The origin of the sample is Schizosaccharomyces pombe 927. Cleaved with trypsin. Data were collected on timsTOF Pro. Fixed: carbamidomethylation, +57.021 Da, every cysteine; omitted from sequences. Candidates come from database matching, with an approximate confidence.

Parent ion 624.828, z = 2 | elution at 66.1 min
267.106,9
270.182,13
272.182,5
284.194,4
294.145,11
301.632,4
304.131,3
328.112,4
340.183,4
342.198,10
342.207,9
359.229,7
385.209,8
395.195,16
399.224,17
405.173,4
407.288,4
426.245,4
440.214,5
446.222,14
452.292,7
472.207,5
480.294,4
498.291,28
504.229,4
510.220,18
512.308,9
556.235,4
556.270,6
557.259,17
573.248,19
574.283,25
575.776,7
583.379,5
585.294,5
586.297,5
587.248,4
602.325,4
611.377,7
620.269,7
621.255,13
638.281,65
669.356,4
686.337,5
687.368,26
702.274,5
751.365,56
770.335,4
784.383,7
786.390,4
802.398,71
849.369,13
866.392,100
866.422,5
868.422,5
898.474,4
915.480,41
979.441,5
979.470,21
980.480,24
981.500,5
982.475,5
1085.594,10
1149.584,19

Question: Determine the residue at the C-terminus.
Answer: K, that is, lysine.

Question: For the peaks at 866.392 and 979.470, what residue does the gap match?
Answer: The spacing of 113.078 matches leucine or isoleucine (L/I), whose residue mass is 113.084.

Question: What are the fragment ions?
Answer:
mz,ion
270.182,b3
284.194,int. GLL
294.145,y2
395.195,y3
399.224,int. GLLD
446.222,y4-CH4SO
472.207,int. DIQD
498.291,b5
510.220,y4
574.283,y5-CH4SO
583.379,a6
611.377,b6
620.269,y5-H2O
621.255,y5-NH3
638.281,y5
687.368,y6-CH4SO
751.365,y6
802.398,y7-CH4SO
849.369,y7-NH3
866.392,y7
915.480,y8-CH4SO
979.470,y8
980.480,y8 isotope
1149.584,y10

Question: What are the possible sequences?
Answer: VGLLDIQDTM[Oxidation]K, almost certain

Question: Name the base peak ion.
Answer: The m/z 866.392 peak is y7, meaning the last 7 residues (DIQDTMK), charge 1+.

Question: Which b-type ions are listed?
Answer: b3, b5 and b6.

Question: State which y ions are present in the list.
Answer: y2, y3, y4, y5, y6, y7, y8 and y10.

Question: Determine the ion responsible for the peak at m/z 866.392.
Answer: m/z 866.392 = y7; the last 7 residues (DIQDTMK), charge 1+.